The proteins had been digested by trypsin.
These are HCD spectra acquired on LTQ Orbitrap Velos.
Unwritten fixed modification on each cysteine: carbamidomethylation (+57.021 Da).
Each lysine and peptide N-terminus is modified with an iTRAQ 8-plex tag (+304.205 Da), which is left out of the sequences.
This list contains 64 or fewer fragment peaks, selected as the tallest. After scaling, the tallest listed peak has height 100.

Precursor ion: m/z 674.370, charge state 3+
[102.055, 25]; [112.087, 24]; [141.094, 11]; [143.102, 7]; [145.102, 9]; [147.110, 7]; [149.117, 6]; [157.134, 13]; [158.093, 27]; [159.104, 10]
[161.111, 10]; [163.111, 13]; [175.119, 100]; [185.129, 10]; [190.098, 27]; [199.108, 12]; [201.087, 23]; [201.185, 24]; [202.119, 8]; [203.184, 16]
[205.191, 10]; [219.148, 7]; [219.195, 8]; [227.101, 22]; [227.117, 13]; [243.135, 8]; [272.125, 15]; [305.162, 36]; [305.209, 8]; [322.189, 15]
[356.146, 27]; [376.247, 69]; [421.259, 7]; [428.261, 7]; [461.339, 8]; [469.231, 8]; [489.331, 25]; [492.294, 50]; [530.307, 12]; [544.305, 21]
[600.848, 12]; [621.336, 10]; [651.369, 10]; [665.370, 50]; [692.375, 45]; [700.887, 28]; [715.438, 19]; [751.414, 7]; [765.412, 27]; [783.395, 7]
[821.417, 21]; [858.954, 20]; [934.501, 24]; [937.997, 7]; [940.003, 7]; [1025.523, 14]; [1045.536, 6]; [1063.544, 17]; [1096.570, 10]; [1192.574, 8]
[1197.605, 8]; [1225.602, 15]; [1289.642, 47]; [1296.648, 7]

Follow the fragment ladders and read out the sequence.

Precursor (3+) at m/z 674.370: neutral mass 2020.088 Da.

y series (read from the C-terminus; start 19.018, water plus a proton):
y1 175.119: +156.101 = R
y2 322.189: +147.070 = F
y3 421.259: +99.070 = V
y4 492.294: +71.035 = A
y5 621.336: +129.042 = E
y6 692.375: +71.039 = A
y7 821.417: +129.042 = E
y8 934.501: +113.084 = L/I
y9 1063.544: +129.043 = E
y10 1192.574: +129.030 = E
y11 1289.642: +97.068 = P
What is left from the last y ion to MH+: 731.45 = unidentified residues

b series, N-terminal residue first, counted from a proton (1.007):
b1 376.247: +375.240 = A with the terminal +304.21
b2 489.331: +113.084 = L/I

Between the cleavages of b 489.331 and y 1289.642, by the precursor mass: 243.13 = perhaps R + S (order unknown)

Putting the steps together: AL[gap 243.13]PEELEAEAVFR. This is not a full sequence. Mass does not tell L from I, so L stands for either.

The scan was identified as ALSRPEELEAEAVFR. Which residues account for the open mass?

243.13: SR, 243.133 by calculation
Total: 2020.090 Da calculated, 2020.088 Da from the precursor.

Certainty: very high, 99%
Assigned peaks: immonium E = 102.055; immonium R-NH3 = 112.087; y1-NH3 = 158.093; y1 = 175.119; int. PE-CO = 199.108; int. EA = 201.087; int. PE = 227.101; int. EL = 243.135; int. AEA = 272.125; y2-NH3 = 305.162; whole tag = 305.209; y2 = 322.189; int. PEE = 356.146; b1 = 376.247; y3 = 421.259; a2 = 461.339; int. PEEL = 469.231; b2 = 489.331; y4 = 492.294; b7^2 = 544.305; b8^2 = 600.848; y5 = 621.336; b9^2 = 665.370; y6 = 692.375; b10^2 = 700.887; b4-NH3 = 715.438; b11^2 = 765.412; y7 = 821.417; y8 = 934.501; y9-H2O = 1045.536; y9 = 1063.544; y10 = 1192.574; y11 = 1289.642